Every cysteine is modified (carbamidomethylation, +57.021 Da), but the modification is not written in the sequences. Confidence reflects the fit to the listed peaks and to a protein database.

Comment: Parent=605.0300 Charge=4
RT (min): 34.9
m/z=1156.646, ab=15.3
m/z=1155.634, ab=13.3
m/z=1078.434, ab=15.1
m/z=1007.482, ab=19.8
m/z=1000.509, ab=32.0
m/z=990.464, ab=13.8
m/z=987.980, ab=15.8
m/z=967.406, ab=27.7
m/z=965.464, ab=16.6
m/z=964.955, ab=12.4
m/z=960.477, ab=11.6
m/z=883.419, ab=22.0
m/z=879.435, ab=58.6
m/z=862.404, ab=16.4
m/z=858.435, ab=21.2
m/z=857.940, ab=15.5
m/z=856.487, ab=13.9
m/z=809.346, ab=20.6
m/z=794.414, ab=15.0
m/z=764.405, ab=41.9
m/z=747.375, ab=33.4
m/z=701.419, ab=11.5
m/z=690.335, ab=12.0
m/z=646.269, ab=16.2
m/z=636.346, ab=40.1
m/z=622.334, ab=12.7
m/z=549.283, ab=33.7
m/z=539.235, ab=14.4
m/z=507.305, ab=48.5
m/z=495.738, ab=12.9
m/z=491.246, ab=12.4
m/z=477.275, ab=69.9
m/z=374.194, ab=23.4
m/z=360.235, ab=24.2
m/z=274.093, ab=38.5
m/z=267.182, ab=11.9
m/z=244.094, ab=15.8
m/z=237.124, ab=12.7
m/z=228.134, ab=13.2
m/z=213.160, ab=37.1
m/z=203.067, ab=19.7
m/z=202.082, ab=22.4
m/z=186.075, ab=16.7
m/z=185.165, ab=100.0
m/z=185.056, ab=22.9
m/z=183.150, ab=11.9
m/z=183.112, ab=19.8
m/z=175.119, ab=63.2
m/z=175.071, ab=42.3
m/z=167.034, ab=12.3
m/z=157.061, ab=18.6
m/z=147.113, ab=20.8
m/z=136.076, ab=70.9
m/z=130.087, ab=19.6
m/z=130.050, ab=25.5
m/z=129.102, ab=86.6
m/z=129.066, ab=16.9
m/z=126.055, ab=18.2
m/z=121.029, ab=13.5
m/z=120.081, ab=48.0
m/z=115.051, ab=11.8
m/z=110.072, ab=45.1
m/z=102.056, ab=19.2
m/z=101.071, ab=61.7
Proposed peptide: DSQGTYSSRDAELQDQEFGKR
Confidence in the match: 99%
Next best: nothing close
PTMs: none
Chemical formula: C99H153N31O40
Cleavages seen: 11 of 20
Source protein: 182 kDa tankyrase-1-binding protein (TNKS1BP1, Q9C0C2)
Stretches of unproven order: D1-S2, Q3-T5, S7-E12, G19-K20
Marked peaks:
- 101.07: imm(Q)
- 102.06: imm(E)
- 120.08: imm(F)
- 136.08: imm(Y)
- 175.07: a2
- 175.12: y1
- 185.06: b2-H2O
- 203.07: b2
- 360.24: y3
- 374.19: y9³⁺
- 495.74: y8-NH3²⁺
- 507.31: y4
- 636.35: y5
- 747.38: y6-NH3
- 764.41: y6
- 862.40: y7-NH3
- 879.44: y7
- 883.42: y15²⁺
- 964.96: y16²⁺
- 965.46: y16²⁺+i
- 990.46: y8-NH3
- 1007.48: y8

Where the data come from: The origin of the sample is Homo sapiens. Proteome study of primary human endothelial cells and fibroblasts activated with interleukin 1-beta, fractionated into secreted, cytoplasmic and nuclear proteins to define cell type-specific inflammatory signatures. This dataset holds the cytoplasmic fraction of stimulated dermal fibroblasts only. Conditions of this sample: material: primary fibroblasts; treatment: interleukin 1-beta; extract: cytoplasmic fraction; method: Q Exactive, data-dependent, label-free. The digest was prepared with trypsin. Fragmented by HCD.